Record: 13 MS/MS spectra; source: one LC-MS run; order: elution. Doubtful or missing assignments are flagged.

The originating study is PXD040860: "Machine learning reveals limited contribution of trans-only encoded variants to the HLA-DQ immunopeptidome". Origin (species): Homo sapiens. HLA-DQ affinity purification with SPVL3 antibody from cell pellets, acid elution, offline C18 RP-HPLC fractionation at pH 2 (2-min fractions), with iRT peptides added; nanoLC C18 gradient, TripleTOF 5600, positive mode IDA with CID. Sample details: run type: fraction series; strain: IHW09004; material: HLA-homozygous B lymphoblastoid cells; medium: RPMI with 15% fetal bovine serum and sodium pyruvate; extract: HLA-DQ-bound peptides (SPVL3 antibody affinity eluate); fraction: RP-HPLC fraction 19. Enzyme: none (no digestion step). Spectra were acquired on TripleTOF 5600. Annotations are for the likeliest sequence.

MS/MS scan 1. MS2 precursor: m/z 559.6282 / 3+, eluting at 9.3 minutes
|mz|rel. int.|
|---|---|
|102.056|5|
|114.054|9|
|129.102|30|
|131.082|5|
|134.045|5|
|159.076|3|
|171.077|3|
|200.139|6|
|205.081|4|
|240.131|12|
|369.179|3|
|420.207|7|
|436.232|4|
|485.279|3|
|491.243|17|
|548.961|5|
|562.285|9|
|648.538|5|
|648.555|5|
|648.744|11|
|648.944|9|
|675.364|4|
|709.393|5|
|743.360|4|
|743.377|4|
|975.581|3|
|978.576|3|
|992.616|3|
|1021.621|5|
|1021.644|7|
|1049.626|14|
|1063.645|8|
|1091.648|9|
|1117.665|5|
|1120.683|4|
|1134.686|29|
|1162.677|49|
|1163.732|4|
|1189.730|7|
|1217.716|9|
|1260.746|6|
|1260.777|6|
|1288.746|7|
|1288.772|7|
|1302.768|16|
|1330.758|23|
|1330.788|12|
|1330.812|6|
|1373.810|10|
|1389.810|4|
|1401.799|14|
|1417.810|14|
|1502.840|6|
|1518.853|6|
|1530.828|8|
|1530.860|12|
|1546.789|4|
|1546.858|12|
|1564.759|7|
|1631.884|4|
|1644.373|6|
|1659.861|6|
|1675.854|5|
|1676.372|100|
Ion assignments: 102.056 is Imm-E | 134.045 is y1 | 205.081 is y2 | 240.131 is b2-H2O | 369.179 is b3-H2O | 420.207 is y4 | 436.232 is b7++ | 491.243 is y5 | 562.285 is y6 | 675.364 is y7 | 743.360 is b6
Possible peptides:
1. KEEAREKMLAAKSAD | 90%
Theoretical neutral mass: 1675.8563 Da
Bonds covered: 8 of 14

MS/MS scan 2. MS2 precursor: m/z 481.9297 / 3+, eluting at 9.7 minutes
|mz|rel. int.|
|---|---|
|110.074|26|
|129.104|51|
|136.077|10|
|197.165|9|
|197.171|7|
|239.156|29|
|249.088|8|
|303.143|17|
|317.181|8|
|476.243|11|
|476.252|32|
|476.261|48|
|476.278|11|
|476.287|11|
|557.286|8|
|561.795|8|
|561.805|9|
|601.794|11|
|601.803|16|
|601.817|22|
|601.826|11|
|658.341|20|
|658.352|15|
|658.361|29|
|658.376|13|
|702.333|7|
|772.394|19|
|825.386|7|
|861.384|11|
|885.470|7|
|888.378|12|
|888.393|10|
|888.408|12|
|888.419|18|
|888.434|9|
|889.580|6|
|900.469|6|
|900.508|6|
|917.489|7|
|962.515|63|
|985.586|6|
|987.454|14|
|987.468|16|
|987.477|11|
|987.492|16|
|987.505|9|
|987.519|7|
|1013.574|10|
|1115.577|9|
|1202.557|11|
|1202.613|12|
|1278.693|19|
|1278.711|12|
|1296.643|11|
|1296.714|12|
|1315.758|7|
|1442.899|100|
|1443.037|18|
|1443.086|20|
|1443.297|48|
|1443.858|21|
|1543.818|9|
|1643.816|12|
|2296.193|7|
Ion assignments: 110.074 is Imm-H | 303.143 is y2 | 476.261 is precursor-NH3+++ | 601.803 is y9++ | 658.352 is y10++ | 702.333 is y5 | 888.408 is y6 | 987.477 is y7 | 1013.574 is b8 | 1115.577 is y8 | 1202.613 is y9 | 1278.711 is b10
Possible peptides:
1. KLSKVWRDQHF | 99%
Theoretical neutral mass: 1442.7783 Da
Bonds covered: 9 of 10

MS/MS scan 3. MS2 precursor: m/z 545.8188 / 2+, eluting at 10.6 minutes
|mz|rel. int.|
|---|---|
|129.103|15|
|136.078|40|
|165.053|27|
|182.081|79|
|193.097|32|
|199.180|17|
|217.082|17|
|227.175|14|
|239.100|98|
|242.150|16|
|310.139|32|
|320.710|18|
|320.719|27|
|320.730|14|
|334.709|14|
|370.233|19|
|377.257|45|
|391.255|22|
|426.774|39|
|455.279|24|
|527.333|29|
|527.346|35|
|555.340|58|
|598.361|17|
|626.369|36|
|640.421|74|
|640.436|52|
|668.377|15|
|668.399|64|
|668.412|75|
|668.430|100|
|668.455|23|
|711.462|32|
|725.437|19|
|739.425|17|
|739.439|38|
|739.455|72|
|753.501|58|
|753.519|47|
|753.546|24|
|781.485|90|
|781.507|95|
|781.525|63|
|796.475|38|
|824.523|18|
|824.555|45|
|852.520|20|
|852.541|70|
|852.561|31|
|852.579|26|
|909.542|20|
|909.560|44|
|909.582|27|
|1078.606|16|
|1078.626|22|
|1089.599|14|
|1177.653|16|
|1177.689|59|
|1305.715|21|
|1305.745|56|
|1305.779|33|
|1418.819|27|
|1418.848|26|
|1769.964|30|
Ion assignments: 136.078 is Imm-Y | 182.081 is y1 | 239.100 is y2 | 242.150 is int(IAG) | 310.139 is y3 | 334.709 is b6++ | 391.255 is b7++ | 426.774 is b8++ | 455.279 is b9++ | 555.340 is b5 | 640.421 is a6 | 668.412 is b6 | 781.507 is b7 | 852.541 is b8 | 909.560 is b9
Possible peptides:
1. KRNGVIIAGY | 90%
Theoretical neutral mass: 1089.6295 Da
Bonds covered: 5 of 9

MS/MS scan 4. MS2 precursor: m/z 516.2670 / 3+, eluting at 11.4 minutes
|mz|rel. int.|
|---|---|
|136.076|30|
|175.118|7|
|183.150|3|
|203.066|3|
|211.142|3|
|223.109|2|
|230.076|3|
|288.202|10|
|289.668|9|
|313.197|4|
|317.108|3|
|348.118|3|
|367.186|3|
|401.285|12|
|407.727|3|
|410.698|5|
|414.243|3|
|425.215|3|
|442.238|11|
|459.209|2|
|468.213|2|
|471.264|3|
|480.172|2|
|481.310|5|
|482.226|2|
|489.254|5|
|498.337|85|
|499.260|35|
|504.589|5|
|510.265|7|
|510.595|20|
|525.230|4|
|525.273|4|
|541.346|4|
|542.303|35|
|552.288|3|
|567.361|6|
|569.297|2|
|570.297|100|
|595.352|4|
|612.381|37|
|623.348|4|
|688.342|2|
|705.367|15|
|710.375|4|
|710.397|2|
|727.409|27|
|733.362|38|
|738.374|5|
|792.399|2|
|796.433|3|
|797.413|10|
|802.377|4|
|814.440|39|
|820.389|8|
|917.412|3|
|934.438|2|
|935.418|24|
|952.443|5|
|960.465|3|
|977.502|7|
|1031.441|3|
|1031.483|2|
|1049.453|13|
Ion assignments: 136.076 is Imm-Y | 175.118 is y1 | 183.150 is int(PI-CO) | 203.066 is int(SD) | 211.142 is int(PI) | 230.076 is int(DN) | 288.202 is y2 | 313.197 is b3 | 317.108 is int(SDN) | 367.186 is b7++ | 401.285 is y3 | 407.727 is y7++ | 410.698 is b8++ | 414.243 is a4 | 425.215 is b4-NH3 | 442.238 is b4 | 459.209 is b9-H2O++ | 468.213 is b9++ | 471.264 is a5 | 480.172 is int(YSDN) | 481.310 is y4-NH3 | 489.254 is y8++ | 498.337 is y4 | 499.260 is b5 | 510.265 is precursor-H2O+++ | 510.595 is precursor-NH3+++ | 525.230 is b10++ | 542.303 is a6 | 552.288 is b6-H2O | 570.297 is b6 | 595.352 is y5-NH3 | 612.381 is y5 | 705.367 is a7 | 710.375 is y6-NH3 | 727.409 is y6 | 733.362 is b7 | 792.399 is a8 | 796.433 is y7-H2O | 797.413 is y7-NH3 | 802.377 is b8-H2O | 814.440 is y7 | 820.389 is b8 | 917.412 is b9-H2O | 935.418 is b9 | 960.465 is y8-NH3 | 977.502 is y8 | 1031.441 is b10-H2O | 1049.453 is b10
Possible peptides:
1. RGVEGAYSDNPIIR | 99%
Theoretical neutral mass: 1545.7900 Da
Bonds covered: 11 of 13

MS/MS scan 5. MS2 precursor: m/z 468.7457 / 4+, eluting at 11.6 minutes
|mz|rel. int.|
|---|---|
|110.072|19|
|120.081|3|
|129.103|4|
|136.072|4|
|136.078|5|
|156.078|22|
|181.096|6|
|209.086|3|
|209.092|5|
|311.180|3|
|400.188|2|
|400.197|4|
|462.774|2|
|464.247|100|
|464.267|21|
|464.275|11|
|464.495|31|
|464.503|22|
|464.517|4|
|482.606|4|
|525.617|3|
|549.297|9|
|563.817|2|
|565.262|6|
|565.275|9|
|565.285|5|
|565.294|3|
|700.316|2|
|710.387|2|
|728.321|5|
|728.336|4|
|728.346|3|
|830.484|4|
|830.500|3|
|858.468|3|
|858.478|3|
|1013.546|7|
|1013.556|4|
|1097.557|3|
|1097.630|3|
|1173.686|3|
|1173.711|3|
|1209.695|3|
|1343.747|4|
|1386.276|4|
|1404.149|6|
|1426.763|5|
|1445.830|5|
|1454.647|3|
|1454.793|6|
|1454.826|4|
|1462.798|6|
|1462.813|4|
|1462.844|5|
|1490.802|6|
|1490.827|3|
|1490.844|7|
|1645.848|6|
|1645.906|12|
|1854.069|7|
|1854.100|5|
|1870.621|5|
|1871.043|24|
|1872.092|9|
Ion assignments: 110.072 is Imm-H | 120.081 is Imm-F | 136.078 is Imm-Y | 156.078 is y1 | 209.092 is b2-H2O | 400.197 is y3 | 464.247 is precursor-H2O++++ | 464.495 is precursor-NH3++++ | 482.606 is y11+++ | 525.617 is y12+++ | 549.297 is y13+++ | 563.817 is y9++ | 565.275 is b5-H2O | 728.336 is b6-H2O | 1013.556 is y8 | 1445.830 is y11 | 1454.793 is b12-H2O | 1645.906 is y13
Possible peptides:
1. EPAERYIKDRTLPFH | 99%
Theoretical neutral mass: 1870.9690 Da
Bonds covered: 7 of 14

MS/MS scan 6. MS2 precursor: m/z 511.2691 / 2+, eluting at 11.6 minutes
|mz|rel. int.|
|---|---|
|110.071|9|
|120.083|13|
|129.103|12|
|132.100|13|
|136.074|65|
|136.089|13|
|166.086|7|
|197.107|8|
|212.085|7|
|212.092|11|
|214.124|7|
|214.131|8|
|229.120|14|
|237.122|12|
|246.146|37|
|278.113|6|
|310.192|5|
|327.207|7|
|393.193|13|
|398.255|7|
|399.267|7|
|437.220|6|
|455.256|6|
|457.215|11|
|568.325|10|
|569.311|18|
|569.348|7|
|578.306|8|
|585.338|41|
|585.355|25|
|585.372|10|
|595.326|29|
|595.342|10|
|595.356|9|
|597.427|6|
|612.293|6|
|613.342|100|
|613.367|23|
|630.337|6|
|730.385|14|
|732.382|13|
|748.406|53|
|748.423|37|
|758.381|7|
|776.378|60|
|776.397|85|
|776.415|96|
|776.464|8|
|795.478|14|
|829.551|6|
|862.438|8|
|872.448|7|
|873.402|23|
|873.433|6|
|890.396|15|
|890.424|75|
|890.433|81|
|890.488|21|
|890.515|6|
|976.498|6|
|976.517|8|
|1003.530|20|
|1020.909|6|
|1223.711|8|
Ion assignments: 132.100 is y1 | 136.074 is Imm-Y | 197.107 is b2-NH3 | 214.131 is b2 | 229.120 is y2-NH3 | 246.146 is y2 | 310.192 is b3-NH3 | 398.255 is b4 | 437.220 is b8-NH3++ | 595.326 is b6-H2O | 613.342 is b6 | 748.406 is a7 | 758.381 is b7-H2O | 776.397 is b7 | 872.448 is b8-H2O | 873.433 is b8-NH3 | 890.433 is b8
Possible peptides:
1. GRIANTYNL | 90%
Theoretical neutral mass: 1020.5352 Da
Bonds covered: 5 of 8

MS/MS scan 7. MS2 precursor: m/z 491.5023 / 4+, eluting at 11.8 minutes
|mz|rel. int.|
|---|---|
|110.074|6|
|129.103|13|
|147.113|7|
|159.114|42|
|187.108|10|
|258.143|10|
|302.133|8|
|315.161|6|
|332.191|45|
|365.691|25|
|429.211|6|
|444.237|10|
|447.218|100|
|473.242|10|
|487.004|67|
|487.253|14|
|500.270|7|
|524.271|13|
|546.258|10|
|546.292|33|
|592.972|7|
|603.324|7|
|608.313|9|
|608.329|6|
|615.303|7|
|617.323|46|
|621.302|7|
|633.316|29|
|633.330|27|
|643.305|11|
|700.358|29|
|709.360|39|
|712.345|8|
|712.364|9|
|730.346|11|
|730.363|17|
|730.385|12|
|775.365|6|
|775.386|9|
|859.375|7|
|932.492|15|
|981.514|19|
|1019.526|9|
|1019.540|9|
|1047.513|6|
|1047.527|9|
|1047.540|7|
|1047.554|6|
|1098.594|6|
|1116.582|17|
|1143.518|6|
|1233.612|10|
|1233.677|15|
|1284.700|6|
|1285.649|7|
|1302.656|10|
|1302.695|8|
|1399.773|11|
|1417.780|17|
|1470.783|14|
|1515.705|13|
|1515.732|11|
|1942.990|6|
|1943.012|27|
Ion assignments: 110.074 is Imm-H | 129.103 is y1-H2O | 147.113 is y1 | 159.114 is a2 | 187.108 is b2 | 258.143 is y2-NH3 | 302.133 is b3 | 315.161 is y3-NH3 | 332.191 is y3 | 365.691 is y7++ | 429.211 is y4-H2O | 444.237 is b11+++ | 447.218 is y4 | 473.242 is b12+++ | 487.004 is precursor-H2O++++ | 487.253 is precursor-NH3++++ | 500.270 is y13+++ | 546.292 is y5 | 592.972 is y15+++ | 603.324 is y11++ | 608.313 is b10-H2O++ | 615.303 is y6-H2O | 617.323 is b10++ | 621.302 is b5 | 633.316 is y6 | 700.358 is b12-H2O++ | 709.360 is b12++ | 712.364 is y7-H2O | 730.363 is y7
Possible peptides:
1. SVDYRHKFSLPSVDGQK | 99%
Theoretical neutral mass: 1961.9959 Da
Bonds covered: 11 of 16

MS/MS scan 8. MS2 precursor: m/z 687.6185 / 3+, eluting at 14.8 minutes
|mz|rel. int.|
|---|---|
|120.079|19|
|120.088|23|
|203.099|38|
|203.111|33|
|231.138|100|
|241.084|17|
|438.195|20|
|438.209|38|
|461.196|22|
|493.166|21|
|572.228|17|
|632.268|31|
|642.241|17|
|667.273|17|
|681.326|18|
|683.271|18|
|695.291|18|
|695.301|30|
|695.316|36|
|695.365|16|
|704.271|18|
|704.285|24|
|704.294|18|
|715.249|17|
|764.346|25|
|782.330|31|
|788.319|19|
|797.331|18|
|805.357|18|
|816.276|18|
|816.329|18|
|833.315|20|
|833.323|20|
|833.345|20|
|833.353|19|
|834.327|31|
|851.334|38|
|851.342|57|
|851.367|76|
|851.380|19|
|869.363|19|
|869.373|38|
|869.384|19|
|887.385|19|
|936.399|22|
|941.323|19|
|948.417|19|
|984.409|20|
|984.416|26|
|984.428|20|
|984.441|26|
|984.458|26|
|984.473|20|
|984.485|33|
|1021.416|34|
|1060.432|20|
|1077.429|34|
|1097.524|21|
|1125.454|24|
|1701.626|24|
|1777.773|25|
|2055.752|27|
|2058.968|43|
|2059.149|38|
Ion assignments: 120.079 is Imm-F | 203.099 is y2 | 241.084 is b2-H2O | 572.228 is b5-H2O | 704.271 is b6 | 833.323 is b7-H2O | 834.327 is b7-NH3 | 851.342 is b7 | 869.363 is y8-H2O | 887.385 is y8 | 984.428 is y9 | 1077.429 is b9
Possible peptides:
1. EETETNFPEPPQDQESSP | 90%
Theoretical neutral mass: 2059.8494 Da
Bonds covered: 5 of 17

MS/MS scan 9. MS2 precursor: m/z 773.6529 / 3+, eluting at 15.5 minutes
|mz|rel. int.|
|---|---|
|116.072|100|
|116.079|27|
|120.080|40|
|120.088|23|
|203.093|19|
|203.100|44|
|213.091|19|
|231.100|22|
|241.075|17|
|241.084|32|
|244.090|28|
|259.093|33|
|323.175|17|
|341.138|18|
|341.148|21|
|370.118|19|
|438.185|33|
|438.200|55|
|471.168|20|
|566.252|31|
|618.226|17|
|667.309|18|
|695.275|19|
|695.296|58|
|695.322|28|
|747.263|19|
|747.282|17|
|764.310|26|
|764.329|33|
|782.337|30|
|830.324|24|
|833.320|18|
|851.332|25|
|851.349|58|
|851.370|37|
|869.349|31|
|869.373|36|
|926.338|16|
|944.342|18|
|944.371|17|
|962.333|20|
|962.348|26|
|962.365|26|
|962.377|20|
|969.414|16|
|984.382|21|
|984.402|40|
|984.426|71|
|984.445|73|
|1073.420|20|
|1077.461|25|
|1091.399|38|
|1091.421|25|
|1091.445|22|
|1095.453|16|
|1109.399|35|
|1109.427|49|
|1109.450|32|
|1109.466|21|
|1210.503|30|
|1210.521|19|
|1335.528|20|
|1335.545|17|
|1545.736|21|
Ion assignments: 116.072 is y1 | 120.080 is Imm-F | 203.100 is y2 | 231.100 is a2 | 241.084 is b2-H2O | 259.093 is b2 | 341.148 is int(PQD) | 370.118 is b3-H2O | 438.200 is int(PPQD) | 618.226 is b5 | 695.296 is int(PPQDQE) | 747.263 is b6 | 869.373 is y8-H2O | 944.342 is b8-H2O | 962.365 is b8 | 984.426 is y9 | 1091.421 is b9-H2O | 1095.453 is y10-H2O | 1109.427 is b9 | 1210.521 is y11 | 1335.528 is b11
Possible peptides:
1. EEEETETNFPEPPQDQESSP | 90%
Theoretical neutral mass: 2317.9346 Da
Bonds covered: 8 of 19

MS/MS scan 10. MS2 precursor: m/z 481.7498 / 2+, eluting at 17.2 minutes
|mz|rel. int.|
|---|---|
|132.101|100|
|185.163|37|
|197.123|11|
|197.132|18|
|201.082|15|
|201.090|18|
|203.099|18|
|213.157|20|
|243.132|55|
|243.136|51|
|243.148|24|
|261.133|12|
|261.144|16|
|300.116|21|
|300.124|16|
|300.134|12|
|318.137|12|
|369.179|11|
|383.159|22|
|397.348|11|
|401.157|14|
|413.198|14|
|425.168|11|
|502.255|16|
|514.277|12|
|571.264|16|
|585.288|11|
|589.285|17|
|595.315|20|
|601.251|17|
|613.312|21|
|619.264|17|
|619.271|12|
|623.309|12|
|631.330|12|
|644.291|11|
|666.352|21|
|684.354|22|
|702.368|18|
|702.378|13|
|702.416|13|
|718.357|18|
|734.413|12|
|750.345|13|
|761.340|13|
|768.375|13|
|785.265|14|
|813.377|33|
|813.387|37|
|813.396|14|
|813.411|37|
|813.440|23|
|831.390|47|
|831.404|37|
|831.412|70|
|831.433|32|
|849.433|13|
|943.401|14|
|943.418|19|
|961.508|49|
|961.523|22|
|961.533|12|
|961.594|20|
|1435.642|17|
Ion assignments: 132.101 is y1 | 185.163 is a2 | 213.157 is b2 | 243.132 is y2-H2O | 261.144 is y2 | 613.312 is b6-H2O | 631.330 is b6 | 684.354 is b7-H2O | 702.368 is b7 | 750.345 is y7 | 813.396 is b8-H2O | 831.412 is b8
Possible peptides:
1. VLTDTTAEL | 80%

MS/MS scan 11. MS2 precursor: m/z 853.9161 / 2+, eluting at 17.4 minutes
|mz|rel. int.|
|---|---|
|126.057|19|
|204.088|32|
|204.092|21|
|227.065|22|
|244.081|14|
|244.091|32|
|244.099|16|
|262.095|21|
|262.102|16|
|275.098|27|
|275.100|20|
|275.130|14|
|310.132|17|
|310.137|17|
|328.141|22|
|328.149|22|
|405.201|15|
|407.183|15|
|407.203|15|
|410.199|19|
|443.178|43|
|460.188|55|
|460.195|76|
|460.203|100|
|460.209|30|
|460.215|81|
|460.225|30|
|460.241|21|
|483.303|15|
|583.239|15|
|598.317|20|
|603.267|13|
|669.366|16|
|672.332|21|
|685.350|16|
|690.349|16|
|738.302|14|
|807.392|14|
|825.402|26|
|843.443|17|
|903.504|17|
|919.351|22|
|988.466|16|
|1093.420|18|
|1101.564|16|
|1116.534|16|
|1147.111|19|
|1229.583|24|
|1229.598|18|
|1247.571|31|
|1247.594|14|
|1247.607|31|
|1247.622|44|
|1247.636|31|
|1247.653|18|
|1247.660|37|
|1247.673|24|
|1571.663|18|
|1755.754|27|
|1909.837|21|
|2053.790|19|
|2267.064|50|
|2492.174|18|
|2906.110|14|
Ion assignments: 244.091 is y2-H2O | 262.102 is y2 | 310.137 is int(PTE-H2O) | 328.149 is int(PTE) | 410.199 is b5-H2O | 443.178 is y4-NH3 | 460.203 is y4 | 598.317 is int(PASTLQ) | 669.366 is b7 | 825.402 is b9-H2O | 988.466 is b10-H2O | 1116.534 is b11-H2O | 1229.598 is b12-H2O | 1247.622 is b12
Possible peptides:
1. APASTLQSSYQIPTEN | 60%

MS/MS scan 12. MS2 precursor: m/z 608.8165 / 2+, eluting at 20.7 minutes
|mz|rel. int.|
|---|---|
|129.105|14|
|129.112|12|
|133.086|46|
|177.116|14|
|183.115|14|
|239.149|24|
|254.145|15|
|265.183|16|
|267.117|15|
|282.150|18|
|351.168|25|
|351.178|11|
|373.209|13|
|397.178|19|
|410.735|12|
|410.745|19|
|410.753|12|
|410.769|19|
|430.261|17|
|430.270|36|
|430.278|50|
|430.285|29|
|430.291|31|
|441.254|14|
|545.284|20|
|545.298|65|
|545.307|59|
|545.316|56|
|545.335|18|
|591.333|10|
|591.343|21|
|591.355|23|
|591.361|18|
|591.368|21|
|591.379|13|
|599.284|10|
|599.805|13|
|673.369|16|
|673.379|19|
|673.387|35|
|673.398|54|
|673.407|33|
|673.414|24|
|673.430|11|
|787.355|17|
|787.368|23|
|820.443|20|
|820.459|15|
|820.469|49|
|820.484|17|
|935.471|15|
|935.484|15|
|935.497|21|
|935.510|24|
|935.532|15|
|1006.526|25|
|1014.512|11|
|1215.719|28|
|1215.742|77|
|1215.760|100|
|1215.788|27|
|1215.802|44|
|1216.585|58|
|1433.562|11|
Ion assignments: 183.115 is a2 | 254.145 is a3 | 282.150 is b3 | 397.178 is b4 | 410.735 is y7++ | 430.278 is y4 | 545.307 is y5 | 599.805 is precursor-H2O++ | 673.398 is y6 | 787.368 is b7 | 820.469 is y7 | 935.497 is y8 | 1006.526 is y9
Possible peptides:
1. (-17.03)-QVADFKDALAR | 99%
Theoretical neutral mass: 1215.6248 Da
Bonds covered: 6 of 10

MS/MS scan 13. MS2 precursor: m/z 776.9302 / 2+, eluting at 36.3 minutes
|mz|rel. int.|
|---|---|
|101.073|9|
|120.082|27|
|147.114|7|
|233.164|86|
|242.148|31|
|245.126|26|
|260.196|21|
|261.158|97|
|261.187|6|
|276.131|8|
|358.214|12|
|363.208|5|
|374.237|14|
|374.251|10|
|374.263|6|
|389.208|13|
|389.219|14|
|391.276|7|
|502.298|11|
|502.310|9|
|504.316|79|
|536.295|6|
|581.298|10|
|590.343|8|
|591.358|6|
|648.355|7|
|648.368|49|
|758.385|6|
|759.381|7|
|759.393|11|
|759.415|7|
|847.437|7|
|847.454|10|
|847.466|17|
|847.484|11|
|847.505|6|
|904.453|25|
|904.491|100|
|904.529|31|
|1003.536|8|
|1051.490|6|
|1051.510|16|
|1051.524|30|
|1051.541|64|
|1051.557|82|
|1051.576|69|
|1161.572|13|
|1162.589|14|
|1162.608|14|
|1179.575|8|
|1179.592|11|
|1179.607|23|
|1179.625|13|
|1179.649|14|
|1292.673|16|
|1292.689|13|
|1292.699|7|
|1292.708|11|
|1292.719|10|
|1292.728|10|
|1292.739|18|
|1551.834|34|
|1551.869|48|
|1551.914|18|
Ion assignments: no ion series assigned
Possible peptides: not identified